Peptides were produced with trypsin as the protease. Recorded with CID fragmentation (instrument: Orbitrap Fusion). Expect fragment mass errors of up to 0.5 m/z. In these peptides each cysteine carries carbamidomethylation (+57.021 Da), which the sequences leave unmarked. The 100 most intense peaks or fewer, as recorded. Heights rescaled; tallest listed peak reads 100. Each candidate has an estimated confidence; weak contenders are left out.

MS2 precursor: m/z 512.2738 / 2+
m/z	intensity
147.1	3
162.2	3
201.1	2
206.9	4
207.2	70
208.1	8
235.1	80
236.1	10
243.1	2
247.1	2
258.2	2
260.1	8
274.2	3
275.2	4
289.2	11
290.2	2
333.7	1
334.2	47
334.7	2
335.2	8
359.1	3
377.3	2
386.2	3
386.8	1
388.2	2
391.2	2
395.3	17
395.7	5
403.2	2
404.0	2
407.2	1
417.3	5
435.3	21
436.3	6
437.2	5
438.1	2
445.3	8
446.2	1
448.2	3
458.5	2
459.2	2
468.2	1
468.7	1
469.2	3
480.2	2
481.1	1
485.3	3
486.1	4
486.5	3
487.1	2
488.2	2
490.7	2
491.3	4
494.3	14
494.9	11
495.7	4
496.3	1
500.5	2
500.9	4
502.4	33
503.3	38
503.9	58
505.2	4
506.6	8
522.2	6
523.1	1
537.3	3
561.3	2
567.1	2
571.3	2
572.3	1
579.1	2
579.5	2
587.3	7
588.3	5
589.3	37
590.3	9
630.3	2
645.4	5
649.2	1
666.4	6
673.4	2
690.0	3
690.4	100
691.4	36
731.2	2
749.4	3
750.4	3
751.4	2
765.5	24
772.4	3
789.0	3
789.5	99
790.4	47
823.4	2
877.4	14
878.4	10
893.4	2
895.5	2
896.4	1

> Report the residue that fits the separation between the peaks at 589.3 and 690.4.
The gap is 101.1, which matches threonine (T), residue mass 101.0.

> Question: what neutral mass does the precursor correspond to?
M = (m/z − 1.00728) × 2 = 1022.533 Da.

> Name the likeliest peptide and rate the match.
  SFVTSGGLQK, probability 0.99

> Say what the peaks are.
y1 147.1
a2 207.2
b2 235.1
y2 275.2
b3 334.2
y3 388.2
y8^2+ 395.3
b4-H2O 417.3
b4 435.3
b4 iso1 436.3
y4 445.3
y4 iso1 446.2
y5-NH3 485.3
a5 494.3
y5 502.4
precursor-H2O^2+ 503.3
b5 522.2
b5 iso1 523.1
y6 589.3
y6 iso1 590.3
y7-NH3 673.4
y7 690.4
y7 iso1 691.4
b8 749.4
y8-NH3 772.4
y8 789.5
y8 iso1 790.4
b9 877.4
b9 iso1 878.4

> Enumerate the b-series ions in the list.
b2, b3, b4, b5, b8 and b9.